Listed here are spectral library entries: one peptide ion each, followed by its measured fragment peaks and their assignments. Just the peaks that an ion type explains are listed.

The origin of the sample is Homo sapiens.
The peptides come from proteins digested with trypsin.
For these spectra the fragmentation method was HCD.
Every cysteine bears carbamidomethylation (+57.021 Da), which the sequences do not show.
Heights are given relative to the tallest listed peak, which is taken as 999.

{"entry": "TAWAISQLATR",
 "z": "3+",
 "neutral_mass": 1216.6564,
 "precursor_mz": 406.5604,
 "Mz": [145.098, 157.134, 158.094, 159.092, 173.093, 175.120, 185.129, 198.088, 216.099, 230.130, 258.125, 259.140, 276.168, 329.160, 329.196, 330.178, 341.163, 347.205, 359.173, 371.211, 402.217, 412.199, 430.210, 460.290, 515.298, 525.284, 543.296, 571.323, 588.350, 612.319, 630.330, 657.372, 658.356, 675.380, 740.380, 758.385, 788.464, 859.503],
 "ab": [370, 61, 60, 272, 207, 219, 35, 90, 122, 106, 237, 40, 205, 27, 55, 29, 27, 999, 194, 36, 35, 106, 404, 855, 51, 55, 130, 148, 134, 28, 20, 37, 58, 181, 31, 35, 97, 34],
 "assignment": ["a2", "AI-CO internal", "y1-NH3", "immonium W", "b2", "y1", "AI internal", "SQ-H2O internal", "SQ internal", "AW-CO internal", "AW internal", "y2-NH3", "y2", "AWA internal", "y3-H2O", "y3-NH3", "b3-H2O", "y3", "b3", "WAI internal", "a4", "b4-H2O", "b4", "y4", "a5", "b5-H2O", "b5", "y5-NH3", "y5", "b6-H2O", "b6", "y6-H2O", "y6-NH3", "y6", "b7-H2O", "b7", "y7", "y8"]}
Confidence: 0.99